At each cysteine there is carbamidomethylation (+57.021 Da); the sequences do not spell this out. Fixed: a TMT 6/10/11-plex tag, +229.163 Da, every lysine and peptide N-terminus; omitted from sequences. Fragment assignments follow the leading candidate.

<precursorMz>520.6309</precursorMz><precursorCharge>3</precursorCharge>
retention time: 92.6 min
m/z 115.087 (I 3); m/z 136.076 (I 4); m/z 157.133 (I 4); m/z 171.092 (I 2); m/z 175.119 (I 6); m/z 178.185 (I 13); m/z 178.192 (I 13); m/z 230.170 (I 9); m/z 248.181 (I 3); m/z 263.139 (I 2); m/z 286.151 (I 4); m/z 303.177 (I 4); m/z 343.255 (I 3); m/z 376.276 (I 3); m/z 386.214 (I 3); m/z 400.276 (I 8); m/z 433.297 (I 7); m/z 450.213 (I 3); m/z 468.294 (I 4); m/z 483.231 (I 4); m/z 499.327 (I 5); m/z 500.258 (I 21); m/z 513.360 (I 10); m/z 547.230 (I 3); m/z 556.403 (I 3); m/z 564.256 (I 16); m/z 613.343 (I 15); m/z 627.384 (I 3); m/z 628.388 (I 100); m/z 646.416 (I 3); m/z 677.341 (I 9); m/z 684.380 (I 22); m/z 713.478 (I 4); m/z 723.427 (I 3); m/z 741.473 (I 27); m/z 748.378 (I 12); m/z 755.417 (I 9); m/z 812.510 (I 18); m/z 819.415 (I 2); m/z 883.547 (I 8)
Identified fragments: 175.119: y1 +R | 303.177: y2 +Q | 450.213: y3 +M(ox) | 564.256: y4 +N | 677.341: y5 +L | 748.378: y6 +A | 819.415: y7 +A | 343.255: b1 +I | 400.276: b2 +G | 513.360: b3 +L | 628.388: b4 +D | 741.473: b5 +L | 812.510: b6 +A | 883.547: b7 +A | 286.151: y2-17 | 386.214: y3-64 | 500.258: y4-64 | 547.230: y4-17 | 613.343: y5-64 | 684.380: y6-64 | 755.417: y7-64 | 713.478: a5 | 230.170: cleaved tag
Leading candidate: IGLDLAALNM(ox)QR
Est. probability: 0.99
Monoisotopic mass: 1558.8704 Da; Neutral mass: 1558.871 Da

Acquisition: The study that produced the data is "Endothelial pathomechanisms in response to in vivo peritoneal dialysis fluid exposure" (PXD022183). The specimen is from Homo sapiens. For digestion, trypsin was used. MS/MS on Q Exactive, fragmentation by HCD.